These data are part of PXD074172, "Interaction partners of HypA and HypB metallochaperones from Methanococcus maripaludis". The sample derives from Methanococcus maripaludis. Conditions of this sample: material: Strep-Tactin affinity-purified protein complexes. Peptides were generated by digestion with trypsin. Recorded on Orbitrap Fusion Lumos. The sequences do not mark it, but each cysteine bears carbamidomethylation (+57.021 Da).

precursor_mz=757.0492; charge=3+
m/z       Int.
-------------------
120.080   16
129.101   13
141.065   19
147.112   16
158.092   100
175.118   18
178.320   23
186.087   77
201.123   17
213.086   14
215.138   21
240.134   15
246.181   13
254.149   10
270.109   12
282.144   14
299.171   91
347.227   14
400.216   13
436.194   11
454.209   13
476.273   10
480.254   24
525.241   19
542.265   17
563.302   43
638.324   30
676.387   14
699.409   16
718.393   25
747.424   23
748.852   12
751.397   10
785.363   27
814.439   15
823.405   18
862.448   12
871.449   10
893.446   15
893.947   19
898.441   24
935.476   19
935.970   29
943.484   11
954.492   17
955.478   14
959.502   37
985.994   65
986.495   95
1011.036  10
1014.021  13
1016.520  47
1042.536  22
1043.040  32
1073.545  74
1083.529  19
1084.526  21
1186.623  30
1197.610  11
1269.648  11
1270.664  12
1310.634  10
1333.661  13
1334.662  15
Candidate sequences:
#1 NAITGASHAIM[+15.9949]IGGPDAISETVK [99%]
Share of listed intensity explained: 73%
Bond coverage: 18 of 22
Order taken from the database: N1-A2, G5-A6, S7-A9
Interpreted peaks:
y1-H2O: 129.101
y1: 147.112
a2: 158.092
b2: 186.087
int IS: 201.123
int PD: 213.086
int IT: 215.138
y2: 246.181
int GPD: 270.109
b3-NH3: 282.144
b3: 299.171
y3: 347.227
b4: 400.216
y4: 476.273
y9^2: 480.254
b11^2: 542.265
y5: 563.302
y6: 676.387
y7: 747.424
b9: 823.405
y8: 862.448
y17^2: 871.449
y18-NH3^2: 898.441
y19^2: 935.476
y19^2 M+1: 935.970
y9: 959.502
y20^2: 985.994
y20^2 M+1: 986.495
y10: 1016.520
y21^2: 1042.536
y21^2 M+1: 1043.040
y11: 1073.545
b11: 1083.529
b11 M+1: 1084.526
y12: 1186.623
y13: 1333.661
y13 M+1: 1334.662